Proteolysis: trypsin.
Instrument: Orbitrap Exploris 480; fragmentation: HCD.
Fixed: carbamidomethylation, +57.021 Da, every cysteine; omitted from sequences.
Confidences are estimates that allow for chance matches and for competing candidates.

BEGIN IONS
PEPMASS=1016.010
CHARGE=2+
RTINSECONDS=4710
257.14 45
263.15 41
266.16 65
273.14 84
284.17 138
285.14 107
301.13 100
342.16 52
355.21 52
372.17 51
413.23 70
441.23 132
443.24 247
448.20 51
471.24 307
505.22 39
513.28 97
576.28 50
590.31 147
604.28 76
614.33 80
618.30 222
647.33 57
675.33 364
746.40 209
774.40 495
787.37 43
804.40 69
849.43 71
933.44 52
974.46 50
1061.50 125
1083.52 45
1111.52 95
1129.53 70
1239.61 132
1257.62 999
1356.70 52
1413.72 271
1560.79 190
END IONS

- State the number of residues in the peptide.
  Its length is 19 residues.

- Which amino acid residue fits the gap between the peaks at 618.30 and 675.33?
  The two peaks differ by 57.03; this matches glycine (G), residue mass 57.02.

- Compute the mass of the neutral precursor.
  It comes to 2030.005 Da, via (m/z − 1.00728) × 2.

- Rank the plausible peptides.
  VAYHFGVPVGAEW[Trp->Kynurenin]TGTAHK
How sure: good, 90%

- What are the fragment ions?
  1257.62 → y(12)
774.40 → b(7)
675.33 → b(6)
471.24 → b(4)
1413.72 → y(14)
443.24 → a(4)
618.30 → b(5)
746.40 → a(7)
1560.79 → y(15)
590.31 → a(5)
284.17 → y(2)
441.23 → HFGV internal
1239.61 → y(12)-H2O
1061.50 → y(10)
285.14 → HF internal
301.13 → YH internal
513.28 → y(5)
273.14 → YH-CO internal
614.33 → y(6)
849.43 → y(16)²⁺
804.40 → y(7)
266.16 → y(2)-H2O
647.33 → a(6)
342.16 → HFG internal
1356.70 → y(13)
933.44 → y(8)
355.21 → y(3)
448.20 → YHF internal
372.17 → AYH internal
257.14 → HF-CO internal
787.37 → y(7)-NH3
505.22 → YHFG internal

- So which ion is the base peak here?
  mz=1257.62; ion=y(12); description=the last 12 residues (PVGAEWTGTAHK), charge 1+

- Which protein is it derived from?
  Vitellogenin (VG, Q27309), residues 226 to 244; the same sequence is also encoded elsewhere (other genes: 1).